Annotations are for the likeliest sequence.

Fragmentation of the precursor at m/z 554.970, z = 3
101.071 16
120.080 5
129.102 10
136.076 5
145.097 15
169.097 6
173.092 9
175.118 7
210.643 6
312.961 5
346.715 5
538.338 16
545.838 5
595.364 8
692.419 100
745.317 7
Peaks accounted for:
175.12  y1 +R
595.36  y5
692.42  y6 +P
346.72  y6^2+
173.09  b2 +TA
745.32  b8
145.10  a2
169.10  int(PA)
101.07  imm(Q)
Proposed peptide: TAQGADSNLLPAVIHR [90%]
PTMs: none; Elemental formula: C71H119N23O23; Calculated mass: 1661.8849 Da; Bonds covered: 5 of 15; Source protein: aspartyl aminopeptidase (AFUA_3G08290, Q4WX56)

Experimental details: The peptides result from digestion with trypsin. The instrument used was Q Exactive.